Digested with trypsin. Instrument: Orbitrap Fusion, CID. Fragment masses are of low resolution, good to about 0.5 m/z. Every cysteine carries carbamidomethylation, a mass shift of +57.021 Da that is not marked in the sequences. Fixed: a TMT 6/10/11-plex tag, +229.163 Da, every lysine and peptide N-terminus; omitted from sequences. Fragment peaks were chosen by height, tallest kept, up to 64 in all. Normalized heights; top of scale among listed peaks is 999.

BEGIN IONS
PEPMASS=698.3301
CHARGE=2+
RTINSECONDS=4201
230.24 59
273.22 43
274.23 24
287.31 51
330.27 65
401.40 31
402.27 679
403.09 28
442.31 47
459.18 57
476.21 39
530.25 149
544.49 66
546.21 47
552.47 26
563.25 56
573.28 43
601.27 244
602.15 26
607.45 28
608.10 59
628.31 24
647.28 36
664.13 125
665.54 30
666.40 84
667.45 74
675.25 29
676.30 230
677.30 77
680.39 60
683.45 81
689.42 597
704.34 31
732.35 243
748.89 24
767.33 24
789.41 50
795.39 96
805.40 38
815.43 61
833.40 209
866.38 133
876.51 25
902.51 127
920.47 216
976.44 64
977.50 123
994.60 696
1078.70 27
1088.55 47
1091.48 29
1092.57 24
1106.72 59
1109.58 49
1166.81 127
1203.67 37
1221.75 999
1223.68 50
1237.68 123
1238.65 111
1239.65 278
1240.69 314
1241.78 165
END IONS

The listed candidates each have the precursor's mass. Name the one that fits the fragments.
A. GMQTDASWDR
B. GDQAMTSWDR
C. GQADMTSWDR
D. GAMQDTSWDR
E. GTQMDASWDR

It's B: GDQAMTSWDR. Ion types: b and y; matched: 11 for A, 16 for B, 12 for C, 10 for D and 10 for E.

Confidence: 0.99
Annotated peaks:
994.60 y8
402.27 b2
689.42 precursor-H2O^2
601.27 b4
732.35 b5
920.47 b7
833.40 b6
530.25 b3
866.38 y7
902.51 b7-H2O
664.13 y5
977.50 y8-NH3
795.39 y6
976.44 y8-H2O
815.43 b6-H2O
459.18 y3-NH3
563.25 y4
287.31 b1
1109.58 y9
1088.55 b8-H2O
573.28 a4
273.22 y2-NH3
476.21 y3
805.40 a6
1203.67 b9-H2O
647.28 y5-NH3
704.34 a5
1091.48 y9-H2O
403.09 b2 M+1
602.15 b4 M+1
1092.57 y9-H2O M+1